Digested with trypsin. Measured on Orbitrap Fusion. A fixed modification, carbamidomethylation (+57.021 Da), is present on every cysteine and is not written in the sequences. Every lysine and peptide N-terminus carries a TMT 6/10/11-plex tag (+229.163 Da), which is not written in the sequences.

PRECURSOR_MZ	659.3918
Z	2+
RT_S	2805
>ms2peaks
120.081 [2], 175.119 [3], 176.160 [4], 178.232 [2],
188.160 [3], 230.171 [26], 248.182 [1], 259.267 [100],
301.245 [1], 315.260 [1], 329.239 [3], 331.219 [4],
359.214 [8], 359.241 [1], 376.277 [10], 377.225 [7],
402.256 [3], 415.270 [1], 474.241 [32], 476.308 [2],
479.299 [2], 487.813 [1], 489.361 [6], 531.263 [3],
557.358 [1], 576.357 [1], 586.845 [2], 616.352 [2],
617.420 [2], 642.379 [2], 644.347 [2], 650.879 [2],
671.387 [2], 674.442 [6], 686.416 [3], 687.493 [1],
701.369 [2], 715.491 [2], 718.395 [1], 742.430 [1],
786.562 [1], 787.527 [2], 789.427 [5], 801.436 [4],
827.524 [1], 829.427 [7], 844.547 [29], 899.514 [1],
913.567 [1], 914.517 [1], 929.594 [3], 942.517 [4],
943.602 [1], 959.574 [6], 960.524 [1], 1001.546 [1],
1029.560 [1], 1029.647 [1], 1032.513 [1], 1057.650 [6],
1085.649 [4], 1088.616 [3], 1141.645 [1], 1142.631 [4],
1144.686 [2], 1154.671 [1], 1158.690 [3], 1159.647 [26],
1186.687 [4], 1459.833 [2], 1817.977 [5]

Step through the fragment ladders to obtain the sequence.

A neutral mass of 1316.769 Da follows from the precursor at m/z 659.3918 with charge 2+.

In the y series, reading runs from the C-terminus and begins at water plus a proton (19.018):
y1 376.277: +357.259 = K(+229.16)
y2 489.361: +113.084 = L/I
y3 617.420: +128.059 = Q
y4 674.442: +57.022 = G
y5 787.527: +113.085 = L/I
y6 844.547: +57.020 = G
y7 959.574: +115.027 = a mass that would fit D
The whole peptide (MH+) lies 358.20 above the last y ion, matching E with the terminal +229.16

For the b series, read from the N-terminus and start from a proton (1.007):
b1 359.214: +358.207 = E with the terminal +229.16
b2 474.241: +115.027 = a mass that would fit D
b3 531.263: +57.022 = G
b4 644.347: +113.084 = L/I
b5 701.369: +57.022 = G
b6 829.427: +128.058 = Q
b7 942.517: +113.090 = L/I
Last b ion to whole peptide (MH+, less water): 357.25 = K(+229.16)

Partial sequence: E[gap 115.027]GLGQLK. Each L may be isoleucine.

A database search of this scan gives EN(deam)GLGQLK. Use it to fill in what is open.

115.027: N(deam), 115.027 by calculation
The peptide's calculated mass is 1316.771 Da.

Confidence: firm
Peak assignments: {"230.17": "whole tag", "331.22": "a1", "359.21": "b1", "376.28": "y1", "474.24": "b2", "489.36": "y2", "531.26": "b3", "616.35": "a4", "617.42": "y3", "644.35": "b4", "650.88": "p-NH3++", "674.44": "y4", "701.37": "b5", "787.53": "y5", "801.44": "a6", "827.52": "y6-NH3", "829.43": "b6", "844.55": "y6", "914.52": "a7", "942.52": "b7", "959.57": "y7"}